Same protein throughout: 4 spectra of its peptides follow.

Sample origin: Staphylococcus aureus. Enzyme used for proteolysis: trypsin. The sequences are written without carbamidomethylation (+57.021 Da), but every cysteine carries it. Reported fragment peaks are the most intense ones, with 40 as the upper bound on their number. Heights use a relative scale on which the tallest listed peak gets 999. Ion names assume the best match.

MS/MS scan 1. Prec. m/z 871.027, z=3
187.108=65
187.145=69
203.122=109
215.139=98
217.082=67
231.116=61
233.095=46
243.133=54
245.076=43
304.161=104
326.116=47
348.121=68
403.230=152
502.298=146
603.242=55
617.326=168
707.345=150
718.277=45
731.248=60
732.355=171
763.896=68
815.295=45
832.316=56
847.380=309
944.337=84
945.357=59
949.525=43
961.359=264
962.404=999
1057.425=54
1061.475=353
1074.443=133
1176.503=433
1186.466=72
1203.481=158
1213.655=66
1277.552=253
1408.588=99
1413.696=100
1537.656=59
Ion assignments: [(304.161, "y2 +ER"), (403.230, "y3 +V"), (502.298, "y4 +V"), (617.326, "y5 +D"), (732.355, "y6 +D"), (847.380, "y7 +D"), (962.404, "y8 +D"), (1061.475, "y9 +V"), (1176.503, "y10 +D"), (1277.552, "y11 +T"), (1408.588, "y12 +M"), (231.116, "b2 +VM"), (603.242, "b5 +DEQ"), (718.277, "b6 +D"), (832.316, "b7 +N"), (961.359, "b8 +E"), (1074.443, "b9 +I"), (1203.481, "b10 +E"), (815.295, "b7-17"), (944.337, "b8-17"), (1057.425, "b9-17"), (1186.466, "b10-17"), (203.122, "a2"), (215.139, "EI-28 internal"), (217.082, "TD internal"), (233.095, "MT internal"), (243.133, "EI internal"), (245.076, "DE internal"), (348.121, "MTD internal")]
Sequences that fit:
1. VMDEQDNEIEMTDVDDDDVVER - 99%

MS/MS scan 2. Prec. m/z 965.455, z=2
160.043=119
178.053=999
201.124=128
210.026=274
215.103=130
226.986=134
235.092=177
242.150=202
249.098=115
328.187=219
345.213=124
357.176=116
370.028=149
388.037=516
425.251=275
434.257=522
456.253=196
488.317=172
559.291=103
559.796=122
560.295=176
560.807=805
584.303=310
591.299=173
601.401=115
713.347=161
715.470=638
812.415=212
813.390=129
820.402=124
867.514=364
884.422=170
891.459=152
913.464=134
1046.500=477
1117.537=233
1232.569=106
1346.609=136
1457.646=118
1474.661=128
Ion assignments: [(235.092, "y2 +TD"), (591.299, "y5 +KEV"), (820.402, "y7 +TQ"), (1046.500, "y9 +PE"), (1117.537, "y10 +A"), (1232.569, "y11 +D"), (1346.609, "y12 +N"), (1474.661, "y13 +Q"), (215.103, "b2 +VD"), (328.187, "b3 +L"), (584.303, "b5 +QQ"), (884.422, "b8 +NDA"), (1457.646, "y13-17"), (357.176, "DLQ internal"), (713.347, "PETQKE internal")]
Sequences that fit:
1. VDLQQNDAPETQKEVTD - 99%

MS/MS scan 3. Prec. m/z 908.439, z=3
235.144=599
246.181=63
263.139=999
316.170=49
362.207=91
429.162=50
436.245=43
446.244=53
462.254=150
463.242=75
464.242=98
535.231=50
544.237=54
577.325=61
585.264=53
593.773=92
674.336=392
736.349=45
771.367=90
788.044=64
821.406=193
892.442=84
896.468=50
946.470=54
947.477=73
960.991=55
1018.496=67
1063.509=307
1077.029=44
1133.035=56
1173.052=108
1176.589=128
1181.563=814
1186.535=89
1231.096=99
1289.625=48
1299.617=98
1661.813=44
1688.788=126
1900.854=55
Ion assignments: [(246.181, "y2 +VK"), (462.254, "y4 +SE"), (674.336, "y6 +PD"), (821.406, "y7 +F"), (892.442, "y8 +A"), (1063.509, "y10 +GN"), (1176.589, "y11 +I"), (896.468, "y17^2"), (960.991, "y18^2 +E"), (1018.496, "y19^2 +D"), (1133.035, "y21^2 +ND"), (1181.563, "y22^2 +P"), (788.044, "y22^3"), (1231.096, "y23^2 +V"), (263.139, "b2 +VY"), (362.207, "b3 +V"), (1173.052, "y22-17^2"), (235.144, "a2"), (429.162, "PDSE internal")]
Sequences that fit:
1. VYVPNDDEGRTTTVIGNAFPDSEVK - 90%

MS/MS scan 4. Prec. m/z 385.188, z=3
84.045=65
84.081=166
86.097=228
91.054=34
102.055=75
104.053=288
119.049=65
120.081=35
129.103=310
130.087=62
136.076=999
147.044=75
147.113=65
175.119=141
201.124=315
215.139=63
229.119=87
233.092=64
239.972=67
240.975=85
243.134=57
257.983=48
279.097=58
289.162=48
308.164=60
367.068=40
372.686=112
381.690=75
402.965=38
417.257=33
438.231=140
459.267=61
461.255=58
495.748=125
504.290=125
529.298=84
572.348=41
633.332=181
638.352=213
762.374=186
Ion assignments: [(175.119, "y1 +R"), (289.162, "y2 +N"), (417.257, "y3 +K"), (504.290, "y4 +S"), (633.332, "y5 +E"), (762.374, "y6 +E"), (381.690, "y6^2"), (438.231, "y7^2 +L"), (495.748, "y8^2 +D"), (279.097, "b2 +YD"), (308.164, "y5-18^2"), (372.686, "y6-18^2"), (201.124, "DL-28 internal"), (215.139, "LE-28 internal"), (229.119, "DL internal"), (243.134, "LE internal"), (84.045, "imm(E-18)"), (84.081, "imm(K-17)"), (86.097, "imm(L/I)"), (102.055, "imm(E)"), (136.076, "imm(Y)")]
Sequences that fit:
1. YDLEESKNR - 99%

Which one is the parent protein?
DNA-directed RNA polymerase subunit beta (rpoB, Q932F8).

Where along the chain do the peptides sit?
YDLEESKNR (76-84), VYVPNDDEGRTTTVIGNAFPDSEVK (349-373), VMDEQDNEIEMTDVDDDDVVER (1144-1165), VDLQQNDAPETQKEVTD (1167-1183).

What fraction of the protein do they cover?
6%, that is 73 of 1183 residues.